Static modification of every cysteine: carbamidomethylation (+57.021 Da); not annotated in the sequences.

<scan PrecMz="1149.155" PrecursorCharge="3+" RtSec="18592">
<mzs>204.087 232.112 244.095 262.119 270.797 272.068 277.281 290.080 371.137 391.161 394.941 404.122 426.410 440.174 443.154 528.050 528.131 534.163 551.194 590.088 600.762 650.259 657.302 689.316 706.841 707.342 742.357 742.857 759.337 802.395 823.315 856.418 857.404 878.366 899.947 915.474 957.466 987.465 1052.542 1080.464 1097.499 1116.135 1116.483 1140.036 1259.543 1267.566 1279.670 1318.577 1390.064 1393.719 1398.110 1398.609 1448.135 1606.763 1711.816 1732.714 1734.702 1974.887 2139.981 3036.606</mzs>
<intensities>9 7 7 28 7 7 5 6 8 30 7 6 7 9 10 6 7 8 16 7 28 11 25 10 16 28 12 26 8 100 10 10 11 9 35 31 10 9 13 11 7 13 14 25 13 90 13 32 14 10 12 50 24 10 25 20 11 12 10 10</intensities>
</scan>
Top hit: FNECVCTPYNADFDGDEMNLHLPQTEEAK at M+1
Confidence: 0.55
Close rivals: FNECVCTPYN[Deamidated]ADFDGDEMNLHLPQTEEAK (prob. 0.30)
The extra dalton could be deamidation or an isotope peak.
From protein: DNA-directed RNA polymerase III subunit RPC1 (POLR3A, O14802)
Location: 488-516
Annotated peaks (first sequence): 802.395: y7+; 915.474: y8+ +L; 1052.542: y9+ +H; 1279.670: y11+ +NL; 1711.816: y15+; 856.418: y15++; 987.465: y17++ +FD; 1080.464: y19++ +AD; 1267.566: y22++ +PYN; 1398.110: y24++ +CT; 262.119: b2+ +FN; 391.161: b3+ +E; 551.194: b4+ +C; 650.259: b5+ +V; 534.163: b4-NH3+; 404.122: int NEC; 1398.609: y24++ M+1

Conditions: Sample source (organism): Homo sapiens. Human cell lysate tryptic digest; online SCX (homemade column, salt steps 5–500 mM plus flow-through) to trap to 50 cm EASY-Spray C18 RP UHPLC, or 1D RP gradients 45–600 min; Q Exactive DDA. Sample details: material: cell lysate tryptic digest; method: 1D RP UHPLC-MS/MS, 600 min gradient. Digestion of the proteins employed trypsin. Precursors were fragmented using HCD.